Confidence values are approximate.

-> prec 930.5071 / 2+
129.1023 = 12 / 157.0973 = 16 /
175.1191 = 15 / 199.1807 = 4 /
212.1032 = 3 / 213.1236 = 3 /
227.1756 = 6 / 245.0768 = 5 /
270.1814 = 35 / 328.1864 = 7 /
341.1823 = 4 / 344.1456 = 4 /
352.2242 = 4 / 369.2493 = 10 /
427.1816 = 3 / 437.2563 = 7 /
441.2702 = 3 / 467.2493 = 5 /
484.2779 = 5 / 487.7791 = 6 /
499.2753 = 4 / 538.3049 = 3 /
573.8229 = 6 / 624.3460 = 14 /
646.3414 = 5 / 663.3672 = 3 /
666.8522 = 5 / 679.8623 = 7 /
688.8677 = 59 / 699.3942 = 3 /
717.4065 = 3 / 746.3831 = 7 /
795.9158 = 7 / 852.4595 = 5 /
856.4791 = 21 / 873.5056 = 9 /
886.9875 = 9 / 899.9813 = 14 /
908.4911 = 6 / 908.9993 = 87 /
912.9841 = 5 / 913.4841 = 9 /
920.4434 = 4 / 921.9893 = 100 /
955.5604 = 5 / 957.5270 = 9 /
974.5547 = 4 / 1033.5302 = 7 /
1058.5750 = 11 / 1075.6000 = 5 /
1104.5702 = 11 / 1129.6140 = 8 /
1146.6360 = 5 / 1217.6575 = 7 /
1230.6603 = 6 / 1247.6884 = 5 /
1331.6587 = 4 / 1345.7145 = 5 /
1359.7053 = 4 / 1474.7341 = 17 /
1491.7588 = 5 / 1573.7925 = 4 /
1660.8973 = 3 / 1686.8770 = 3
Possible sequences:
#1 (carb)-LLVDETATTPIFANRR | 99%
Elemental formula: C81H134N24O26 | Calculated mass: 1858.9901 Da | Cleavages seen: 11 of 15 | Protein: A-kinase anchor protein 13 (AKAP13, Q12802) | Position in protein: 1879-1894
What each peak is: parent-NH3²⁺ at 921.9893, y12²⁺ at 688.8677, b2 at 270.1814, y7-NH3 at 856.4791, y13-NH3 at 1474.7341, b1 at 157.0973, y1 at 175.1191, y11²⁺ at 624.3460, a1 at 129.1023, y9-NH3 at 1058.5750, b3 at 369.2493, y7 at 873.5056, y8-NH3 at 957.5270, y10-NH3 at 1129.6140, y13²⁺ at 746.3831, y12-H2O²⁺ at 679.8623, y14²⁺ at 795.9158, internal LVD at 328.1864, y11-NH3 at 1230.6603, y10²⁺ at 573.8229, y8²⁺ at 487.7791, y10 at 1146.6360, y11 at 1247.6884, y15²⁺ at 852.4595, y13 at 1491.7588, y5-NH3 at 646.3414, y9 at 1075.6000, b4 at 484.2779, internal DE at 245.0768, y8 at 974.5547, y12-NH3 at 1359.7053, y4-NH3 at 499.2753, internal VDE at 344.1456, y14-NH3 at 1573.7925, y5 at 663.3672, y9²⁺ at 538.3049, y15-NH3 at 1686.8770, internal PIFANR at 699.3942

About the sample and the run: The sample was sourced from Homo sapiens. The fragments were produced by HCD.